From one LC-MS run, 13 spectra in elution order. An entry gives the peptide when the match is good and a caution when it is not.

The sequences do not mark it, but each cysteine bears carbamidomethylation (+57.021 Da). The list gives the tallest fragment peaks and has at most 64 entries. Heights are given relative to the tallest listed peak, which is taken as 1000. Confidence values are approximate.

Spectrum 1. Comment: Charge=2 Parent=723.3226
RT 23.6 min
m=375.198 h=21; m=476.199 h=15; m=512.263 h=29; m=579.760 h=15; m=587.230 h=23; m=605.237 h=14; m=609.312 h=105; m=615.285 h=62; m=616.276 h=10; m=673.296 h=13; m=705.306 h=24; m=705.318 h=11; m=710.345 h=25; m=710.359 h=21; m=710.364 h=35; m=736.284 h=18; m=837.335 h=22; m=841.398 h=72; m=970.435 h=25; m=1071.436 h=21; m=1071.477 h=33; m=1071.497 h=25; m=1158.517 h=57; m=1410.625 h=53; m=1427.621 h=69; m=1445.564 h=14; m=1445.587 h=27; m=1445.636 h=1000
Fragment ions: 375.198: y4; 512.263: y5; 609.312: y6; 710.359: y7; 841.398: y8; 970.435: y9; 1071.497: y10; 1158.517: y11; 579.760: y11++; 615.285: y12++; 476.199: b5; 605.237: b6; 736.284: b7; 837.335: b8; 1071.436: b10; 587.230: b6-H2O; 1445.636: precursor
Putative peptide: TN(deam)ASTEMTPHGGNK (prob. 98%)
Theoretical neutral mass: 1444.6253 Da
Intensity explained: 83%
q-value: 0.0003
Measured neutral mass: 1444.631 Da

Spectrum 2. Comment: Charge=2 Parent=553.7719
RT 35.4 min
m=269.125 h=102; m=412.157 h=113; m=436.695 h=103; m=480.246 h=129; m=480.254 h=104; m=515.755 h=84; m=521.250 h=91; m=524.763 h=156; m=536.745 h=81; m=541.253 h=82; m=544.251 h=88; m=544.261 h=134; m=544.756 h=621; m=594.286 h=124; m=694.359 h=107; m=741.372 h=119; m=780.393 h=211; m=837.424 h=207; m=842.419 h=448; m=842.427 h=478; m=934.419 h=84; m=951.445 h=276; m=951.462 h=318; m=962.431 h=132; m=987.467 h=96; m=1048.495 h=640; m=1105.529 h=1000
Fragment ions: 480.246: y4; 594.286: y5; 780.393: y7; 837.424: y8; 951.445: y9; 1048.495: y10; 524.763: y10++; 269.125: b3; 934.419: y9-NH3; 515.755: y10-H2O++; 544.261: precursor-H2O++; 544.756: precursor-NH3++; 1105.529: precursor
Putative peptide: GPNGSVNAFDK as its M+1 isotope (prob. 99%)
Theoretical neutral mass: 1104.5200 Da
Intensity explained: 61%
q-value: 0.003
Measured neutral mass: 1105.529 Da (M+1 peak)

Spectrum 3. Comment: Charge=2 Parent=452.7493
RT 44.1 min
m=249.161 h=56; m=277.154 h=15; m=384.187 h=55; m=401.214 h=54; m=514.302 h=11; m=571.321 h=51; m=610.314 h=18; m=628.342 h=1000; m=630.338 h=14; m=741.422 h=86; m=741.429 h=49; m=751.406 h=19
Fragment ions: 401.214: y3; 514.302: y4; 571.321: y5; 628.342: y6; 741.422: y7; 277.154: b2; 384.187: y3-NH3; 249.161: a2
Putative peptide: YIGGLPER (prob. 99%)
Theoretical neutral mass: 903.4814 Da
Intensity explained: 93%
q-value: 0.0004
Measured neutral mass: 903.484 Da

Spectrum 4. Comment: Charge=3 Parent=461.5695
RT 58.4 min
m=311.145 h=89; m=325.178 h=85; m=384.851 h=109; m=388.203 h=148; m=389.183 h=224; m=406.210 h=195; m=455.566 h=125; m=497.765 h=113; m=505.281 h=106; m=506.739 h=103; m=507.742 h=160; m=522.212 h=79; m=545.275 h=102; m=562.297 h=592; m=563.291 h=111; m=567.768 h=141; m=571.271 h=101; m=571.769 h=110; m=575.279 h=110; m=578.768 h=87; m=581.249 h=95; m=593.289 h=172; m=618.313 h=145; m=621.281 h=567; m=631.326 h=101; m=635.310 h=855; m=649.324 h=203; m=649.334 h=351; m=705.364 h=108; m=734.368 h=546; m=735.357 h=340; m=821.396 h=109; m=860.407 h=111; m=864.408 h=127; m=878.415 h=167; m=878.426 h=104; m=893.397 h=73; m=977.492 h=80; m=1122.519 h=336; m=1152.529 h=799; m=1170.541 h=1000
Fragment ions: 406.210: y3; 505.281: y4; 562.297: y5; 649.334: y6; 506.739: y9++; 1170.541: y11; 635.310: y12++; 621.281: b6; 734.368: b7; 821.396: b8; 878.415: b9; 977.492: b10; 388.203: y3-H2O; 389.183: y3-NH3; 545.275: y5-NH3; 631.326: y6-H2O; 1152.529: y11-H2O; 860.407: b9-H2O; 593.289: a6; 455.566: precursor-H2O+++
Putative peptide: IVSAPELSGVQMK, carrying an aluminium ion in place of three protons (+23.958 Da) at an undetermined site (prob. 90%)
Measured neutral mass: 1381.687 Da

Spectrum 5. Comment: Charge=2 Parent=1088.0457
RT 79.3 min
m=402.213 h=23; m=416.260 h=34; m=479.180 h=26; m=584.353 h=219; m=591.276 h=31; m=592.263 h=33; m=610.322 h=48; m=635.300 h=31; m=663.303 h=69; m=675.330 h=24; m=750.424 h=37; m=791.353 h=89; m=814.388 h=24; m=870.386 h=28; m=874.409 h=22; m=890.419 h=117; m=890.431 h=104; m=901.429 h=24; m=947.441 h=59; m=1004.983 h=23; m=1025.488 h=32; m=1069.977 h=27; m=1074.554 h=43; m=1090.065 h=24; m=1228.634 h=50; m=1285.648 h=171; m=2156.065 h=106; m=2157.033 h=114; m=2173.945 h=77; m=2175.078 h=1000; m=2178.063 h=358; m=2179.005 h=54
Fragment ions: 416.260: y3; 584.353: y5; 1074.554: y9; 1228.634: y11; 1285.648: y12; 592.263: b5; 663.303: b6; 791.353: b7; 890.431: b8; 947.441: b9; 635.300: a6; 2175.078: precursor; 479.180: int. DEYA
Putative peptide: ALDEYAQVGPGN(deam)DFLPAQLR (prob. 80%)
Measured neutral mass: 2174.077 Da

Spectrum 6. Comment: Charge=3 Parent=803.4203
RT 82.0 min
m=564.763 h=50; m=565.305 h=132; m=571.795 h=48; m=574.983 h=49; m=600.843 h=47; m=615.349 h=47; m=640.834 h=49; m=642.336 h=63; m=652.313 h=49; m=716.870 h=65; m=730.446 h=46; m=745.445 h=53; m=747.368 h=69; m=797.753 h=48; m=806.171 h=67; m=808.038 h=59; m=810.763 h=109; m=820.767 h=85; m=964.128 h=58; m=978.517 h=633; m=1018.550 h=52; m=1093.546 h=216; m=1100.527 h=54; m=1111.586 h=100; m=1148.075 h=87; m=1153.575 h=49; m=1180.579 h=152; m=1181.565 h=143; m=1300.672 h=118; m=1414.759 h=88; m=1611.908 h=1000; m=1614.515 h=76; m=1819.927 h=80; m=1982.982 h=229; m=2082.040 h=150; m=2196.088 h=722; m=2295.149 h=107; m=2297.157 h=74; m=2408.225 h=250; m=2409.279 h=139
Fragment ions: none
Putative peptide: unidentified
Measured neutral mass: 2407.239 Da

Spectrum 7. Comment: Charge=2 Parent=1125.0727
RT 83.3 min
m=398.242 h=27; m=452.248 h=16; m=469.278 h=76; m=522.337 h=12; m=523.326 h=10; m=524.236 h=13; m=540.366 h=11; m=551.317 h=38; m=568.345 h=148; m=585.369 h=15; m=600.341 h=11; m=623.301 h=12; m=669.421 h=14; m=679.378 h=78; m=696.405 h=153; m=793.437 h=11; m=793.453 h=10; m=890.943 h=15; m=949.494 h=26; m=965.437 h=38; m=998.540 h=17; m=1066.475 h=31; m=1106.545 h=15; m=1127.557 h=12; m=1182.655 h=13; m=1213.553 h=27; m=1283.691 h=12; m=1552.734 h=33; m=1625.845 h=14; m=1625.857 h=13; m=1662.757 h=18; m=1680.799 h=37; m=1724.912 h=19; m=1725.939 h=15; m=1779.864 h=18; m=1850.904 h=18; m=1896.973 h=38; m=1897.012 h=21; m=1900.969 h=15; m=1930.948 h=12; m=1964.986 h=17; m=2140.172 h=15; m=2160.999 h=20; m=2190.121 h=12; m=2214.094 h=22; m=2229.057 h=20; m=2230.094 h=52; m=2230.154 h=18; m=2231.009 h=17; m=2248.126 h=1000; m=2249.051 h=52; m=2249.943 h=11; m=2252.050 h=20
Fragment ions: 965.437: y8; 1066.475: y9; 1213.553: y10; 1552.734: y13; 1680.799: y14; 1779.864: y15; 1850.904: y16; 398.242: b4; 469.278: b5; 568.345: b6; 696.405: b7; 793.453: b8; 1182.655: b11; 1283.691: b12; 452.248: b5-NH3; 551.317: b6-NH3; 679.378: b7-NH3; 2248.126: precursor
Putative peptide: GNLLAVQPELFTPDYQSAER as its M+1 isotope (prob. 90%)
Theoretical neutral mass: 2247.1172 Da
Intensity explained: 74%
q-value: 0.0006
Measured neutral mass: 2248.131 Da (M+1 peak)

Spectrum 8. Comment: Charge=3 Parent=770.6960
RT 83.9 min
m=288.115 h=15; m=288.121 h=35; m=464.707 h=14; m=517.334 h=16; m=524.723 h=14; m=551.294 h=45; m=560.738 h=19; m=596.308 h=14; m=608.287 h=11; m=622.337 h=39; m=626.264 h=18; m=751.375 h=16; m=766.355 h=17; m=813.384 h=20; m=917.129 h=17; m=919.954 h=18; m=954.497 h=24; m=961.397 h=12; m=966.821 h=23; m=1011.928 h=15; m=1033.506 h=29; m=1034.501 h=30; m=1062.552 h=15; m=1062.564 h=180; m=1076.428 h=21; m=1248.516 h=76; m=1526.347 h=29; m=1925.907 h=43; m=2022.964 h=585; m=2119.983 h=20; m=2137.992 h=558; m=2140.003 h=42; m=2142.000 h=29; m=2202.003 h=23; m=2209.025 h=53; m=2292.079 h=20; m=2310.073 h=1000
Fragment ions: 517.334: y5; 1062.564: y9; 596.308: y10++; 751.375: y12++; 919.954: y15++; 1925.907: y16; 2022.964: y17; 2137.992: y18; 2209.025: y19; 288.121: b3; 1248.516: b11; 2119.983: y18-H2O; 2310.073: precursor
Putative peptide: TADPSAEHFYEPDFWIISGK (prob. 90%)
Theoretical neutral mass: 2309.0641 Da
Intensity explained: 83%
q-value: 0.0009
Measured neutral mass: 2309.066 Da

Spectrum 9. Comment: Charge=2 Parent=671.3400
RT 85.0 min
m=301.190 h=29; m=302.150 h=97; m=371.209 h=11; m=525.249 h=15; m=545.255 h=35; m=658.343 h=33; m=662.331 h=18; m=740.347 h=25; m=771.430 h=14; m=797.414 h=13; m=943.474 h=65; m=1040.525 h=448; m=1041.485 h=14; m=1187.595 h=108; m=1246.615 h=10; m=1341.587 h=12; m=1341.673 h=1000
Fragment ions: 301.190: y3; 545.255: y5; 658.343: y6; 771.430: y7; 943.474: y9; 1040.525: y10; 1187.595: y11; 302.150: b3; 797.414: b8; 1041.485: b10; 662.331: precursor-H2O++; 1341.673: precursor
Putative peptide: PGFPGDLIEDGPK (prob. 99%)
Theoretical neutral mass: 1340.6612 Da
Intensity explained: 96%
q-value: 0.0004
Measured neutral mass: 1340.665 Da

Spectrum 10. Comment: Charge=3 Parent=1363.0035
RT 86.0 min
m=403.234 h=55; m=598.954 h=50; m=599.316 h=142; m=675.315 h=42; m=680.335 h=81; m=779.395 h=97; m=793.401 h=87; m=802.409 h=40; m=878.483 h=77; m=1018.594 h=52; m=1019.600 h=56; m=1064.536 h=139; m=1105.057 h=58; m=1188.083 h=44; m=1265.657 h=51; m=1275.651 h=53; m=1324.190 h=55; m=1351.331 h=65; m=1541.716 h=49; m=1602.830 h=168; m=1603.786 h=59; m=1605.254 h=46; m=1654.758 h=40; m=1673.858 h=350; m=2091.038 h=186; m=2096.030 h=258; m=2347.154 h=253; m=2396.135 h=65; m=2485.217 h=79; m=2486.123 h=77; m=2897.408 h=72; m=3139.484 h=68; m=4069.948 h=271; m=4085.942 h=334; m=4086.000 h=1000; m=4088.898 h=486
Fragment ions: 403.234: y4; 680.335: y6; 779.395: y7; 878.483: y8; 1064.536: y10; 1602.830: y15; 1673.858: y16; 2091.038: y21; 2347.154: y23; 599.316: b5; 2485.217: b23; 793.401: y15-NH3++; 2396.135: b22-H2O
Putative peptide: WTTPIMYDGYVNVTVQQGSSSVAPEAIQN(deam)AVVNYAQGK (prob. 85%)
Theoretical neutral mass: 4085.9681 Da
Intensity explained: 35%
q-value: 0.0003
Measured neutral mass: 4085.989 Da

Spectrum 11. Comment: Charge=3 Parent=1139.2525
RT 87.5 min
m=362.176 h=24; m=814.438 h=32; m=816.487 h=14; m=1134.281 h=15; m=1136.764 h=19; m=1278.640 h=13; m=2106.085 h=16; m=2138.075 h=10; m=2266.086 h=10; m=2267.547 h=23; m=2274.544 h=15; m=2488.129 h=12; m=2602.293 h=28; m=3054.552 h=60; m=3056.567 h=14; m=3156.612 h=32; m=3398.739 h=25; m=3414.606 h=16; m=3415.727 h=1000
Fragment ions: none
Putative peptide: no peptide assigned
Measured neutral mass: 3414.736 Da

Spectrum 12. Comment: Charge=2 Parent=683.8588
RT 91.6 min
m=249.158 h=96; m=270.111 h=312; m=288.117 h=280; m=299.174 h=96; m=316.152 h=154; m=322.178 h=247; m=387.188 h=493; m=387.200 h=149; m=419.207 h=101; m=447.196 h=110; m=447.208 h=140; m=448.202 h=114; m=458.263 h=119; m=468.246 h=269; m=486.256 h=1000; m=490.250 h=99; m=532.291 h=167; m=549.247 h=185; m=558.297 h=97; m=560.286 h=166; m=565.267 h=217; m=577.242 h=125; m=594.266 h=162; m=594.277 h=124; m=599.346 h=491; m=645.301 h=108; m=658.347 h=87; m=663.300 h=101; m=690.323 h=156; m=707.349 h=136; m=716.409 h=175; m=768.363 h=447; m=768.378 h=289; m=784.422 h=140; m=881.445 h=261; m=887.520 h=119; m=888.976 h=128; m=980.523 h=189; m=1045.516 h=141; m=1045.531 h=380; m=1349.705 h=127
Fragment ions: 322.178: y3; 768.363: y8; 881.445: y9; 980.523: y10; 288.117: b3; 387.188: b4; 486.256: b5; 599.346: b6; 784.422: b9; 1045.531: b11; 270.111: b3-H2O; 468.246: b5-H2O; 458.263: a5; 299.174: int. IGGA; 316.152: int. SEV
Putative peptide: ASEVVIGGANFFGV (prob. 90%)
Theoretical neutral mass: 1365.6929 Da
Intensity explained: 57%
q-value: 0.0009
Measured neutral mass: 1365.703 Da

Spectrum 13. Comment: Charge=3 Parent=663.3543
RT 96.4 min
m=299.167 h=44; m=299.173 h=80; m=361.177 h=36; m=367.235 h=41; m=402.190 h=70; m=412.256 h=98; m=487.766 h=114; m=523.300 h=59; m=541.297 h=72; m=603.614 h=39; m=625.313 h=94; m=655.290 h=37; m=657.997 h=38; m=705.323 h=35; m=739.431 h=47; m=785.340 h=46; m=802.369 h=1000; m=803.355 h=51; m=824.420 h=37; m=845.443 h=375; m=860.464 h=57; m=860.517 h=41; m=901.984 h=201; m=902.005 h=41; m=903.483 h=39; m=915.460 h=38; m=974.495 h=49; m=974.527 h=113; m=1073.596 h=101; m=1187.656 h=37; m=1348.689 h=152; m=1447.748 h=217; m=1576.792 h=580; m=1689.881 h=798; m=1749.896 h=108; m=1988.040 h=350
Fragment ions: none
Putative peptide: no reliable match
Measured neutral mass: 1987.041 Da

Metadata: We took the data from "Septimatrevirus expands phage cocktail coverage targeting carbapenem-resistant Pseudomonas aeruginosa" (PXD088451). Septimatrevirus and Pbunavirus phages were isolated and characterized for host range against carbapenem-resistant Pseudomonas aeruginosa, cytotoxicity and cocktail stability. Proteomics was used to characterize a purified phage preparation (virion proteins); a single run is deposited. Digest: trypsin. Recorded on timsTOF HT.